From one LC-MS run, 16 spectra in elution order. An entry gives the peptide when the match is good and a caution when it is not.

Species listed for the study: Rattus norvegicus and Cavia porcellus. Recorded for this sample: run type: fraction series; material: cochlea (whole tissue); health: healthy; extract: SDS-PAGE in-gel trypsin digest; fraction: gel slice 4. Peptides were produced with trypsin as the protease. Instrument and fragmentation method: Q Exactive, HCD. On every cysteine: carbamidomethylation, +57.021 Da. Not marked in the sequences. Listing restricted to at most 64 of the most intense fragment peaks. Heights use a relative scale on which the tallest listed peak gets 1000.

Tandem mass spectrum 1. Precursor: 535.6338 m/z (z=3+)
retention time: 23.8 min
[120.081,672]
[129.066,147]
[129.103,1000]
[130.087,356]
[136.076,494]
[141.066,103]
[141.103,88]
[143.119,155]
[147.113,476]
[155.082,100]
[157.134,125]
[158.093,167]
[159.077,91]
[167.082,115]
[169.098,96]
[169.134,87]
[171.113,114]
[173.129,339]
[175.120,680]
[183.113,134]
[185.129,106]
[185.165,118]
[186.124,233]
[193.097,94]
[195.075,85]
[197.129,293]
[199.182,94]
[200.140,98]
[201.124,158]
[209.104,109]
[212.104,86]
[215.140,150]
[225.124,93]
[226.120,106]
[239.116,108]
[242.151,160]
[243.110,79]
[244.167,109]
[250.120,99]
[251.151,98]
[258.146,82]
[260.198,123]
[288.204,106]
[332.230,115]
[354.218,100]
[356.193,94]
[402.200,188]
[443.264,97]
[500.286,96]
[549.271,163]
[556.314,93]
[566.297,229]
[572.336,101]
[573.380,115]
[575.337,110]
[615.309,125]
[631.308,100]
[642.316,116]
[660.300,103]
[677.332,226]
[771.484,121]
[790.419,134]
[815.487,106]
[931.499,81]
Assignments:
m/z 147.113: y_1
m/z 332.230: y_3
m/z 573.380: y_5
m/z 815.487: y_7
m/z 186.124: b_2
m/z 402.200: b_4
m/z 549.271: b_5
m/z 677.332: b_6
m/z 790.419: b_7
m/z 129.103: y_1-H2O
m/z 130.087: y_1-NH3
m/z 443.264: y_4-NH3
m/z 169.098: b_2-NH3
m/z 660.300: b_6-NH3
m/z 356.193: QLN internal
m/z 120.081: imm. F
Matches:
#1 KGTDFQLNQLQGKK 99%
Modifications: none
Error: +7.1 ppm

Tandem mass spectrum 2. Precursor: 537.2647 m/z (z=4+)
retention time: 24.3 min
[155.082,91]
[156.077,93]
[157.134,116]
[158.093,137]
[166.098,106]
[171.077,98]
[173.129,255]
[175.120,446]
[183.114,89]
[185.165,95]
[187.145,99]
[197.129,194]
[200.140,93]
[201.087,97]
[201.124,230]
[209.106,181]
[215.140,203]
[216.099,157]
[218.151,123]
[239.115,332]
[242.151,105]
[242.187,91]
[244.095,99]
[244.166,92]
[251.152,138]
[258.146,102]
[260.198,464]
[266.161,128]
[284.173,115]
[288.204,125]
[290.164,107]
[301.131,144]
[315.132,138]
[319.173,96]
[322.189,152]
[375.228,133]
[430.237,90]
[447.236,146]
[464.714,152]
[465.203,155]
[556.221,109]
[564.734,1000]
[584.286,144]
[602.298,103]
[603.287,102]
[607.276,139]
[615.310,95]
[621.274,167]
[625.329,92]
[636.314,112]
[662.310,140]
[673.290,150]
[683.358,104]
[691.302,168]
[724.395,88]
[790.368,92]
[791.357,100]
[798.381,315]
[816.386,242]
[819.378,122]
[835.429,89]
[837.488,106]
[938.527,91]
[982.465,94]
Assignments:
m/z 284.173: y_2
m/z 447.236: y_3
m/z 691.302: y_5
m/z 982.465: y_7
m/z 216.099: b_2
m/z 266.161: y_2-H2O
m/z 673.290: y_5-H2O
Matches:
#1 TNAEIHAINEAYKEDYHK 90%
Modifications: none
Error: +7.9 ppm

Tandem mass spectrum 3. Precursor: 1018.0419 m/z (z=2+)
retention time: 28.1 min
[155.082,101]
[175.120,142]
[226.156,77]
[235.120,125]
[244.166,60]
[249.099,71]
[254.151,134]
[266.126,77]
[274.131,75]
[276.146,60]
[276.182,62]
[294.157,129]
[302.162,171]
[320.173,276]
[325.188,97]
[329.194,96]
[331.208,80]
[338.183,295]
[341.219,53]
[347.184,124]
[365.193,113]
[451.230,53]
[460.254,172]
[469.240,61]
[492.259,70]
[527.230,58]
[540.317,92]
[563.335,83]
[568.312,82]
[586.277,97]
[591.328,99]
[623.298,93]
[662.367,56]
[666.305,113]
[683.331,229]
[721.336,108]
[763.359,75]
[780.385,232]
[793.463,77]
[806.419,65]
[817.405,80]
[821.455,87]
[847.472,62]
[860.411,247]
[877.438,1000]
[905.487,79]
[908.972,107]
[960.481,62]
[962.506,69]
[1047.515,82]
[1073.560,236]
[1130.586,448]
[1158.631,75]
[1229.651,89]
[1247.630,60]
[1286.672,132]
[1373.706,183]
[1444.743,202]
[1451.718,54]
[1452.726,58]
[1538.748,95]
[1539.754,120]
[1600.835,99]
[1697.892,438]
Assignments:
m/z 175.120: y_1
m/z 329.194: y_3
m/z 586.277: y_5
m/z 683.331: y_6
m/z 780.385: y_7
m/z 877.438: y_8
m/z 1073.560: y_10
m/z 1130.586: y_11
m/z 1229.651: y_12
m/z 1286.672: y_13
m/z 1373.706: y_14
m/z 1444.743: y_15
m/z 1600.835: y_17
m/z 1697.892: y_18
m/z 338.183: b_3
m/z 492.259: b_5
m/z 591.328: b_6
m/z 662.367: b_7
m/z 806.419: b_9
m/z 905.487: b_10
m/z 962.506: b_11
m/z 1158.631: b_13
m/z 666.305: y_6-NH3
m/z 763.359: y_7-NH3
m/z 860.411: y_8-NH3
m/z 908.972: y_19-H2O 2+
m/z 320.173: b_3-H2O
m/z 563.335: a_6
m/z 155.082: PG internal
m/z 235.120: HP internal
m/z 254.151: PGV internal
m/z 325.188: PGVA internal
m/z 469.240: PGVASG internal
Matches:
#1 VTHPGVASGVGPVPPPPCPGR 99%
Modifications: only the fixed ones
Error: +11.0 ppm

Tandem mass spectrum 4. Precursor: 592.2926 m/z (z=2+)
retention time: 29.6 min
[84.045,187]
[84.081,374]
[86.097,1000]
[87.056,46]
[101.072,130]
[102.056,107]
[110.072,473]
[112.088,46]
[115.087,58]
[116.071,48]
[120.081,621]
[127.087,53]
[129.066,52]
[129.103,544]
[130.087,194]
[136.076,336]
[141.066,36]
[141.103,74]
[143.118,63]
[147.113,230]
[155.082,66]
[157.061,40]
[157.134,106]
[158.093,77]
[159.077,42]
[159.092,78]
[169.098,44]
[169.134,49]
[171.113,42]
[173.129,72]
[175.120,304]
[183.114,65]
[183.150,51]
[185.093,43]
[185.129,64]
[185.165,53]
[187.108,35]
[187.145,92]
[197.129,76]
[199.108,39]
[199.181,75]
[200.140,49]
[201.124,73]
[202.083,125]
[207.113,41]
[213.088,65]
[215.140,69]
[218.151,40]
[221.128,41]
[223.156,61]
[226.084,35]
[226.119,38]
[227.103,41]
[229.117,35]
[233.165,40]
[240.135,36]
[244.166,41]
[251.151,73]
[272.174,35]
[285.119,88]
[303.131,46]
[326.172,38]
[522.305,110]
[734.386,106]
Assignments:
m/z 175.120: y_1
m/z 522.305: y_4
m/z 734.386: y_6
m/z 202.083: b_2
m/z 303.131: b_3
m/z 158.093: y_1-NH3
m/z 285.119: b_3-H2O
m/z 326.172: PDL internal
m/z 86.097: imm. L/I
m/z 87.056: imm. N
m/z 112.088: imm. R-NH3
m/z 120.081: imm. F
m/z 136.076: imm. Y
Matches:
#1 SNTFPDLAYR 99%
Modifications: none
Error: +3.1 ppm

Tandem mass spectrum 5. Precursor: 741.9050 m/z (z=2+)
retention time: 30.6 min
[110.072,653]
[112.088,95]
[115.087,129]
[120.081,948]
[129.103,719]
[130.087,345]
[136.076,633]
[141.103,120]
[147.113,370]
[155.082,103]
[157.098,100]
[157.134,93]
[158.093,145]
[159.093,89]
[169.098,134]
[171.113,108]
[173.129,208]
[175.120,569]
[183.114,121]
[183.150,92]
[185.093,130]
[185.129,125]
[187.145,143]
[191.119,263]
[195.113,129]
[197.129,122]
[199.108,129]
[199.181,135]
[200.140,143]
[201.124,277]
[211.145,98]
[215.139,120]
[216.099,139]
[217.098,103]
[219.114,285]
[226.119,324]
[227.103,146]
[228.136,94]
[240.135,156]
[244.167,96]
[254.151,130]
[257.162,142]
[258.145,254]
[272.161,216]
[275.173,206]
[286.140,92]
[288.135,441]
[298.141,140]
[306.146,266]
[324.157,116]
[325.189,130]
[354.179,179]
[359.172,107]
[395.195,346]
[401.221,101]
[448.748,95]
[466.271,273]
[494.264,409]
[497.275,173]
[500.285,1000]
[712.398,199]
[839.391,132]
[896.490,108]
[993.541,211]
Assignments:
m/z 147.113: y_1
m/z 275.173: y_2
m/z 500.285: y_4
m/z 896.490: y_8
m/z 448.748: y_8 2+
m/z 993.541: y_9
m/z 497.275: y_9 2+
m/z 219.114: b_2
m/z 306.146: b_3
m/z 129.103: y_1-H2O
m/z 130.087: y_1-NH3
m/z 257.162: y_2-H2O
m/z 258.145: y_2-NH3
m/z 288.135: b_3-H2O
m/z 401.221: b_4-H2O
m/z 191.119: a_2
m/z 254.151: SLA-H2O internal
m/z 272.161: SLA internal
m/z 298.141: PEA internal
m/z 324.157: PPE internal
m/z 325.189: VPQ internal
m/z 354.179: PQQ internal
m/z 395.195: APPE internal
m/z 494.264: PPEAV internal
m/z 120.081: imm. F
Matches:
#1 AFSLAPPEAVPQQK 99%
Modifications: none
Error: +5.1 ppm

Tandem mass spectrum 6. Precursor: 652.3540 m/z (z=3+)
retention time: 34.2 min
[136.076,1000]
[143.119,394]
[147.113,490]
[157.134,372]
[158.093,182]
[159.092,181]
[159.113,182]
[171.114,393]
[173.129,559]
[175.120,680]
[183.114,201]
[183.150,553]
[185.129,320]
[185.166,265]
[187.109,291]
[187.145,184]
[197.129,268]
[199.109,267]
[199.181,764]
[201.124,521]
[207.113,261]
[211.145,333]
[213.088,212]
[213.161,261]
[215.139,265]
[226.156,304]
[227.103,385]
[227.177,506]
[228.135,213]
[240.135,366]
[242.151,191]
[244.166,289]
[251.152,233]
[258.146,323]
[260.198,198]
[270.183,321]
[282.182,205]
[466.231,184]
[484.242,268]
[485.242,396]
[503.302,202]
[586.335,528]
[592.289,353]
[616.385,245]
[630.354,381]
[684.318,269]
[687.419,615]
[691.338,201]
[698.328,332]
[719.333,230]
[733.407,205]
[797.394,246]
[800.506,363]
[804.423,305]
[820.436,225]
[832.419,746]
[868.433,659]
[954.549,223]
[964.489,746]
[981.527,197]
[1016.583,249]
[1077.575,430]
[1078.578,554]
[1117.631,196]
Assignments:
m/z 147.113: y_1
m/z 201.124: b_2
m/z 183.114: b_2-H2O
m/z 282.182: b_3-H2O
m/z 484.242: b_5-H2O
m/z 832.419: b_16-NH3 2+
m/z 173.129: a_2
Matches:
#1 ISVDSSELQEALAHSLKK 60%
#2 none of these 40%

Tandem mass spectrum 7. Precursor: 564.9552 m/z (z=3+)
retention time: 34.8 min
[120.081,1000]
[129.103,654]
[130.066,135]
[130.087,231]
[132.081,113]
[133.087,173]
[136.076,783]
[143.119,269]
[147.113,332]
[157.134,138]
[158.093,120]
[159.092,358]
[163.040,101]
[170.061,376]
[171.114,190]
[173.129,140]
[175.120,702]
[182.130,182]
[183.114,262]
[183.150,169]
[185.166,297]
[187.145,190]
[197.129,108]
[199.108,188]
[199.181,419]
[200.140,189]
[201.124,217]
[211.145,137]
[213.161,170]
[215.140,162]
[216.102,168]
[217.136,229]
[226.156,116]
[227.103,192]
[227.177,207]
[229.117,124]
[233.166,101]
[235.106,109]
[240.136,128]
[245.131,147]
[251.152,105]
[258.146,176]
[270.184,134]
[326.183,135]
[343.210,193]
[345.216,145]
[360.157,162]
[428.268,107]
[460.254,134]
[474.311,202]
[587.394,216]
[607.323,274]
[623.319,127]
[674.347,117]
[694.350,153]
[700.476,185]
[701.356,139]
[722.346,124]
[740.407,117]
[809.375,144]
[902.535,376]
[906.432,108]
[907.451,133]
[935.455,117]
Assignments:
m/z 175.120: y_1
m/z 343.210: y_3
m/z 607.323: y_5
m/z 722.346: y_6
m/z 809.375: y_7
m/z 906.432: y_8
m/z 158.093: b_2 2+
m/z 428.268: b_3
m/z 326.183: y_3-NH3
m/z 245.131: y_4-NH3 2+
m/z 360.157: PFD internal
m/z 120.081: imm. F
m/z 136.076: imm. Y
m/z 159.092: imm. W
Matches:
#1 WKLPFDPSDTYPAR 99%
Modifications: none
Error: +7.7 ppm

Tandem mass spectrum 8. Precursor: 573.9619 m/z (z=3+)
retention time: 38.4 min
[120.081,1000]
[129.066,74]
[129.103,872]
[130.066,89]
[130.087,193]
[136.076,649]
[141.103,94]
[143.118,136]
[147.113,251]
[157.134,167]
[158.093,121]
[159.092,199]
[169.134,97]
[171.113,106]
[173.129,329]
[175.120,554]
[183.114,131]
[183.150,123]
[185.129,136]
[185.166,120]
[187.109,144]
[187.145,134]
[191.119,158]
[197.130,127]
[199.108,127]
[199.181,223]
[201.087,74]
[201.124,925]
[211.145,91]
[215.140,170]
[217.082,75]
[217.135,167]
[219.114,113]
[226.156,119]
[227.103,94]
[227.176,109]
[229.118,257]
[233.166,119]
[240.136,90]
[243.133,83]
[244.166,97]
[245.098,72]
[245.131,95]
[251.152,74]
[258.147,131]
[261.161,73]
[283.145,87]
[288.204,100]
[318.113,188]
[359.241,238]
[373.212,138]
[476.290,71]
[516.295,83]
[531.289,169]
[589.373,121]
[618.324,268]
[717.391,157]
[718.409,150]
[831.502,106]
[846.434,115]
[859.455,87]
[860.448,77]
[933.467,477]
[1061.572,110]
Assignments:
m/z 175.120: y_1
m/z 359.241: y_3
m/z 531.289: y_5
m/z 618.324: y_6
m/z 717.391: y_7
m/z 846.434: y_8
m/z 933.467: y_9
m/z 1061.572: y_10
m/z 229.118: b_2
m/z 158.093: y_1-NH3
m/z 201.124: a_2
m/z 318.113: MAD internal
Matches:
#1 DLMADLKSEVSGDLAR 99%
Modifications: none
Error: +7.5 ppm

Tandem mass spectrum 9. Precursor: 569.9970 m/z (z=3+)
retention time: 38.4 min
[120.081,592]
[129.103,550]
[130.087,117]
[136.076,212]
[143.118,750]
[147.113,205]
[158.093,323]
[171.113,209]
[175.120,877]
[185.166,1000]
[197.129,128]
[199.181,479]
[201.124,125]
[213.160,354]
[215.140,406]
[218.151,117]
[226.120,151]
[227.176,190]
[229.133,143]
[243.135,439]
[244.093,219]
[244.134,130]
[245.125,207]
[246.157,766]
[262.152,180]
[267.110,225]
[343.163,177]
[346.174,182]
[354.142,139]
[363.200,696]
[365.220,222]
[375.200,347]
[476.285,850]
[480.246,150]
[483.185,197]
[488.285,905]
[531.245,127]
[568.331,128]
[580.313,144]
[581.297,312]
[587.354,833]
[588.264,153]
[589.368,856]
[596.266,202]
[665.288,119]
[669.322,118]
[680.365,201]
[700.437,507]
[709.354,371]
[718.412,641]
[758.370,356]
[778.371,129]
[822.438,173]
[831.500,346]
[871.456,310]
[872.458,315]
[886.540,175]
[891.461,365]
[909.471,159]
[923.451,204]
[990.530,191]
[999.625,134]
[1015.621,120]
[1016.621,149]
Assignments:
m/z 175.120: y_1
m/z 246.157: y_2
m/z 375.200: y_3
m/z 488.285: y_4
m/z 587.354: y_5
m/z 700.437: y_6
m/z 886.540: y_8
m/z 999.625: y_9
m/z 227.176: b_2
m/z 580.313: b_5
m/z 709.354: b_6
m/z 822.438: b_7
m/z 909.471: b_8
m/z 158.093: y_1-NH3
m/z 229.133: y_2-NH3
m/z 346.174: b_6-H2O 2+
m/z 891.461: b_8-H2O
m/z 990.530: b_9-H2O
m/z 199.181: a_2
m/z 354.142: SEH internal
m/z 483.185: SEHE internal
Matches:
#1 LLSEHELSVLVLEAR 99%
Modifications: none
Error: +7.3 ppm

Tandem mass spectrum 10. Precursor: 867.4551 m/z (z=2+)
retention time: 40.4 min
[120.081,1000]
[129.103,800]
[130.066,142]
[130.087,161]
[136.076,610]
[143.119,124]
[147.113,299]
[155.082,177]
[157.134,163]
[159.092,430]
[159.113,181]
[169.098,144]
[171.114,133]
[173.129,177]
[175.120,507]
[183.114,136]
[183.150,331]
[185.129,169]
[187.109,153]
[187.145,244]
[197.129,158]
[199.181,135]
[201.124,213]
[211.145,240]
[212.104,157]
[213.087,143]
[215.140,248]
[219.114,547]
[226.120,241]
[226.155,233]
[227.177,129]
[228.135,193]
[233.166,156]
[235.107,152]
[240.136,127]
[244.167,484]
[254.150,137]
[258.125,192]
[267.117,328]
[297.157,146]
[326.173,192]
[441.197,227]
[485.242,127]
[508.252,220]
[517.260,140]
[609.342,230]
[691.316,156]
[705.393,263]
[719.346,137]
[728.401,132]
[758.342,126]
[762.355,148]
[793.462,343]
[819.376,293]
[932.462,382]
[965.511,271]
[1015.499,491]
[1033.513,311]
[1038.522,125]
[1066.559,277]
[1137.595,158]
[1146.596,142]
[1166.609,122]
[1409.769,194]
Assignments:
m/z 175.120: y_1
m/z 187.109: b_2
m/z 758.342: b_7
m/z 169.098: b_2-H2O
m/z 159.113: a_2
m/z 120.081: imm. F
m/z 159.092: imm. W
Matches:
#1 SVNGREDLIWEFLR 55%
#2 none of these 45%
Probably mixed in: YMSGGTATGDAISFTVR [z=2] - y_7 793.462, y_9 965.511, y_10 1066.559, y_11 1137.595

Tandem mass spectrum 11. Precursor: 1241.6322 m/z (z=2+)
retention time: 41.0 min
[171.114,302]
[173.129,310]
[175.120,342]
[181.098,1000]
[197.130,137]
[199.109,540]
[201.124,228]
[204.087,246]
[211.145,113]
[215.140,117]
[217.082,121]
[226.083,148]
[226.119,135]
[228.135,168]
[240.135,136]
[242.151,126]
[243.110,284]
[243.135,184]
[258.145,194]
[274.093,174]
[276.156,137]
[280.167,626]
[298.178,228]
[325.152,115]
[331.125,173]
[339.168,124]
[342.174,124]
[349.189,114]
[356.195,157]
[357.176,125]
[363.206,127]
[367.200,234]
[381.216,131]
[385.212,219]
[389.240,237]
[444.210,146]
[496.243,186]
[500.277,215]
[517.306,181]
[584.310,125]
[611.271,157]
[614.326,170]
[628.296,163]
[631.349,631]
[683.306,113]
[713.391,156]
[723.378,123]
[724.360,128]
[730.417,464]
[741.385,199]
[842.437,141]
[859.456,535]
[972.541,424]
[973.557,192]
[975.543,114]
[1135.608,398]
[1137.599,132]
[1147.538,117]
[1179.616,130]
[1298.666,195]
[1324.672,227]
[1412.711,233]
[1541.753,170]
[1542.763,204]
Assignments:
m/z 276.156: y_2
m/z 389.240: y_3
m/z 517.306: y_4
m/z 631.349: y_5
m/z 730.417: y_6
m/z 859.456: y_7
m/z 972.541: y_8
m/z 1135.608: y_9
m/z 1298.666: y_10
m/z 1412.711: y_11
m/z 1541.753: y_12
m/z 201.124: b_2
m/z 298.178: b_3
m/z 258.145: y_2-H2O
m/z 500.277: y_4-NH3
m/z 713.391: y_6-NH3
m/z 842.437: y_7-NH3
m/z 280.167: b_3-H2O
m/z 381.216: b_4-H2O
m/z 173.129: a_2
m/z 171.114: PT-CO internal
m/z 181.098: PT-H2O internal
m/z 199.109: PT internal
m/z 211.145: IP internal
m/z 215.140: LE-CO internal
m/z 217.082: SE internal
m/z 228.135: NL internal
m/z 242.151: QL internal
m/z 243.110: NQ internal
m/z 243.135: LE internal
m/z 331.125: SEN internal
m/z 339.168: ENL-H2O internal
m/z 356.195: NQL internal
m/z 357.176: ENL internal
m/z 385.212: PTVS internal
m/z 444.210: SENL internal
m/z 628.296: PTVSEN internal
m/z 1542.763: y_12 13C
Matches:
#1 SIPTVSENLENYYLEVNQLEK 99%
Modifications: none
Error: +9.0 ppm

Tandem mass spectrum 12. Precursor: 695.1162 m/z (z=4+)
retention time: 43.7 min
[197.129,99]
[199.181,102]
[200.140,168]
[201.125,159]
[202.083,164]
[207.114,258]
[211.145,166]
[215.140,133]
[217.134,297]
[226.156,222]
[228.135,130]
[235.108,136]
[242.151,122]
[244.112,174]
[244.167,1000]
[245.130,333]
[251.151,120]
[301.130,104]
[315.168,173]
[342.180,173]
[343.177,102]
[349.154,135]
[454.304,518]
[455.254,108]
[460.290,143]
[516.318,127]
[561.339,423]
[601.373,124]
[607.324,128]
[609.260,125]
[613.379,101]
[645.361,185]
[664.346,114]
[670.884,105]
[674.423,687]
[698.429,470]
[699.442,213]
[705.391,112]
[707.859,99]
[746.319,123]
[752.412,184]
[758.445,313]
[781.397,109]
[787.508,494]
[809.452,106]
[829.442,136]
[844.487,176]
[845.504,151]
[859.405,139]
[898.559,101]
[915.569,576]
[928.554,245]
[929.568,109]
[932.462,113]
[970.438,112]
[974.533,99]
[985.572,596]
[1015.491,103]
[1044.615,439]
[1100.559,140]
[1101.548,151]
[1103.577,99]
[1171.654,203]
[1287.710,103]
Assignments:
m/z 244.167: y_2
m/z 454.304: y_4
m/z 601.373: y_5
m/z 698.429: y_6
m/z 845.504: y_7
m/z 974.533: y_8
m/z 1103.577: y_9
m/z 235.108: b_2
m/z 349.154: b_3
m/z 781.397: b_13 2+
m/z 226.156: y_2-H2O
m/z 207.114: a_2
m/z 315.168: SNL internal
m/z 342.180: PFP internal
Matches:
#1 FSNLLQLHLEHNDLEEFPFPLPK 90%
Modifications: none
Error: +4.8 ppm

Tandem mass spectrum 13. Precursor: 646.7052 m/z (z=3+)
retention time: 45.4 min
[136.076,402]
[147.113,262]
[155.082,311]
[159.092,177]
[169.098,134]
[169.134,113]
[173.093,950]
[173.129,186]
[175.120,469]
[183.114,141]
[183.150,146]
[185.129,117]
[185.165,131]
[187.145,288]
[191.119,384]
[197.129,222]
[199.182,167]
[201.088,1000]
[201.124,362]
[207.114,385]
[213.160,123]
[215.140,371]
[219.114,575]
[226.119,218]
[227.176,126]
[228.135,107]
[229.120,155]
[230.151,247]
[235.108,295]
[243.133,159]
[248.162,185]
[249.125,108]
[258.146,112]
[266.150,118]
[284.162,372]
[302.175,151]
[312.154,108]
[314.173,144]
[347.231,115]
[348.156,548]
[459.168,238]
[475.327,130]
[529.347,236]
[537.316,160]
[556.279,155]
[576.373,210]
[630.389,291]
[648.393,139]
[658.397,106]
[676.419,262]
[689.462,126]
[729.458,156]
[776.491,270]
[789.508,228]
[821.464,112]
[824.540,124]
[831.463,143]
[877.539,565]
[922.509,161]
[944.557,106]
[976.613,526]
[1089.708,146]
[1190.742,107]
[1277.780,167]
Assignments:
m/z 147.113: y_1
m/z 248.162: y_2
m/z 347.231: y_3
m/z 475.327: y_4
m/z 576.373: y_5
m/z 689.462: y_6
m/z 776.491: y_7
m/z 877.539: y_8
m/z 976.613: y_9
m/z 1190.742: y_11
m/z 1277.780: y_12
m/z 201.088: b_2
m/z 348.156: b_3
m/z 230.151: y_2-H2O
m/z 630.389: y_12-H2O 2+
m/z 173.093: a_2
m/z 284.162: IST-H2O internal
m/z 302.175: IST internal
m/z 314.173: AEI internal
Matches:
#1 AEFAEISTIVTSLTKVTK 99%
Modifications: none
Error: +11.2 ppm

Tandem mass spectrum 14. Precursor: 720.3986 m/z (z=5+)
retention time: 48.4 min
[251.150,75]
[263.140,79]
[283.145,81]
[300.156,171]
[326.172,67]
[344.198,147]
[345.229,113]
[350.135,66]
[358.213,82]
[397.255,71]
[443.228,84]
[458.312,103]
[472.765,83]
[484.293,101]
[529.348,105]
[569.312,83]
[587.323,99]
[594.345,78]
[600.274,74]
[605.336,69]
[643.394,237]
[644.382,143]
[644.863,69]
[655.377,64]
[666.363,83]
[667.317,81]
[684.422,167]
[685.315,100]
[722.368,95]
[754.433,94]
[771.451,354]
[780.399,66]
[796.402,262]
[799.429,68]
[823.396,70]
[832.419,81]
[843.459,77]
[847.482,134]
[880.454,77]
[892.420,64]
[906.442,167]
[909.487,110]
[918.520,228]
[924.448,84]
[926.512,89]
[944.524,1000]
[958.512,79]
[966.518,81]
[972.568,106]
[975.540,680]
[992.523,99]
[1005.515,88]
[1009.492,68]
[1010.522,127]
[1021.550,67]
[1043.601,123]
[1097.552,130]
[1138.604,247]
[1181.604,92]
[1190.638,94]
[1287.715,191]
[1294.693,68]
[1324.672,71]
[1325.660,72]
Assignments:
m/z 397.255: y_3
m/z 484.293: y_4
m/z 847.482: y_7
m/z 944.524: y_8
m/z 472.765: y_8 2+
m/z 1043.601: y_9
m/z 1190.638: y_10
m/z 1287.715: y_11
m/z 1138.604: y_31 3+
m/z 605.336: b_6
m/z 926.512: y_8-H2O
m/z 587.323: b_6-H2O
m/z 300.156: TPT internal
m/z 344.198: PFV internal
m/z 350.135: FSD internal
m/z 443.228: PTPF internal
m/z 594.345: PVHLF internal
Matches:
#1 LAATTFISQGIPVHLFSDITPTPFVPYTVSHLK 90%
Modifications: none
Error: +7.9 ppm

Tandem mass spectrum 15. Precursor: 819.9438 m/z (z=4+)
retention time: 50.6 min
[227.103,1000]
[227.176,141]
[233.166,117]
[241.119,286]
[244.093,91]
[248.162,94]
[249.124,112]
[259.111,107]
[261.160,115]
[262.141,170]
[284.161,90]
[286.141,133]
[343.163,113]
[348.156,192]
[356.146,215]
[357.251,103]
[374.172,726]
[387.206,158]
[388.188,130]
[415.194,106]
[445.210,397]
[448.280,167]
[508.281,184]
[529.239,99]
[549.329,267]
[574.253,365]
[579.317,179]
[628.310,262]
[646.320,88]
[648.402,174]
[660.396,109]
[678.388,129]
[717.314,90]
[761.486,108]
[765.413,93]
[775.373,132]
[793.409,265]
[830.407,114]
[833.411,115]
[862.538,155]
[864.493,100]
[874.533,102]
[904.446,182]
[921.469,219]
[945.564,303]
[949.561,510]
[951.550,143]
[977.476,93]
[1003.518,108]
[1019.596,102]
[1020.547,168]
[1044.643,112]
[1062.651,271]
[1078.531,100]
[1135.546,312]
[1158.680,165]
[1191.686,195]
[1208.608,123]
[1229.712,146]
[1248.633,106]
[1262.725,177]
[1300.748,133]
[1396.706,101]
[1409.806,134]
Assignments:
m/z 262.141: y_2
m/z 508.281: y_4
m/z 579.317: y_5
m/z 678.388: y_6
m/z 793.409: y_7
m/z 921.469: y_8
m/z 1020.547: y_9
m/z 1208.608: y_11
m/z 646.320: b_6
m/z 904.446: y_8-NH3
m/z 1003.518: y_9-NH3
m/z 830.407: y_15-NH3 2+
m/z 259.111: b_2-H2O
m/z 415.194: b_4-H2O
m/z 529.239: b_5-H2O
m/z 628.310: b_6-H2O
m/z 775.373: b_7-H2O
m/z 249.124: a_2
m/z 286.141: DVA internal
m/z 343.163: VQD internal
m/z 356.146: PEE internal
Matches:
#1 EFGVNVFIVSVAKPIPEELGMVQDVAFVDK 90%
Modifications: none
Error: +9.4 ppm

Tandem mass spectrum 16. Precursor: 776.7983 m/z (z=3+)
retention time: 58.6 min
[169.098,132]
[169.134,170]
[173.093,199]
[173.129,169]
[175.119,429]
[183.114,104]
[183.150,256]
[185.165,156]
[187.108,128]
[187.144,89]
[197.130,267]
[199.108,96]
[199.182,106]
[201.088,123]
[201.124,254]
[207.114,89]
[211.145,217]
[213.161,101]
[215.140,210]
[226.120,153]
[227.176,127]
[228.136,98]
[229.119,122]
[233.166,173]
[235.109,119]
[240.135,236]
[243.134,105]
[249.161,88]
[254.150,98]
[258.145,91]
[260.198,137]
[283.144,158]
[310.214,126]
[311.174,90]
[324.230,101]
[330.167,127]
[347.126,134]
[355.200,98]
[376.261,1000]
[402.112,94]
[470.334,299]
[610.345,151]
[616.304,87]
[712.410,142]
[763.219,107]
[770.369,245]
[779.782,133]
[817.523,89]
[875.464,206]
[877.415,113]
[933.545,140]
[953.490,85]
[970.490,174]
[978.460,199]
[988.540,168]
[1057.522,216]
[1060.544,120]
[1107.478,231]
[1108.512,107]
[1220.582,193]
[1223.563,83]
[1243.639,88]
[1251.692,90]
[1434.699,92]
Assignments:
m/z 260.198: y_2
m/z 187.144: y_3 2+
m/z 470.334: y_4
m/z 817.523: y_7
m/z 712.410: b_7
m/z 875.464: b_8
m/z 988.540: b_9
Matches:
#1 KPSGLTQYIPVLVDSFLPLLK 90%
Modifications: none
Error: +9.7 ppm